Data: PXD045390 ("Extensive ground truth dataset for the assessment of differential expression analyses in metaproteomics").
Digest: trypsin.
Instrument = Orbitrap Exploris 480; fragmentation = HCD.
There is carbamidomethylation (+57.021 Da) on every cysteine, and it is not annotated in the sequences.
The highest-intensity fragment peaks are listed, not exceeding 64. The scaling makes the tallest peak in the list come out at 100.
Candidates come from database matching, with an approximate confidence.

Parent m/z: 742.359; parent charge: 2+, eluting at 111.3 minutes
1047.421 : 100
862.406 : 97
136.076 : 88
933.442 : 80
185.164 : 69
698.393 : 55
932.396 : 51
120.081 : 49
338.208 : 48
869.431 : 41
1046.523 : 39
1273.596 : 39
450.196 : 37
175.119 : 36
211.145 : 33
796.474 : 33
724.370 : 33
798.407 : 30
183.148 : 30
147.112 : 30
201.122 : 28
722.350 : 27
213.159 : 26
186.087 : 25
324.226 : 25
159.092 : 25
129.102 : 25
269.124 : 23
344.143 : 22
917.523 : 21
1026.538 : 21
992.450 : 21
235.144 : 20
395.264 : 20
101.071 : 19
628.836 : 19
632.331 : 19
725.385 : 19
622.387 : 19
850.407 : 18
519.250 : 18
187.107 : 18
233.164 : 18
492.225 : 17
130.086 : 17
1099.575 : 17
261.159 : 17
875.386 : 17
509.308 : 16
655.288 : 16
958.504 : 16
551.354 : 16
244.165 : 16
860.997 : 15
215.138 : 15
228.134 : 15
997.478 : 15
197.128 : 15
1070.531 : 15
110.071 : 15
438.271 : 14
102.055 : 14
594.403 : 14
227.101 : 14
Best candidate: [Gln->pyro-Glu]-QILVDGGYYTEDK
Confidence in the match: 90%
Mods: cyclisation to pyroglutamate on the N-terminus
Molecular formula: C67H98N14O24
Intensity explained: 25%
Backbone bonds with an ion: 7 of 12
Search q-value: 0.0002
Order not fixed by the main ion series: Q1-L3, G7-Y8, T10-D12
Ion assignments: imm. Q at 101.071; imm. E at 102.055; y1-18 at 129.102; y1-17 at 130.086; imm. Y at 136.076; y1 at 147.112; a2 at 197.128; b3 at 338.208; y4 at 492.225; y5 at 655.288; y7 at 875.386; y8 at 932.396; y9 at 1047.421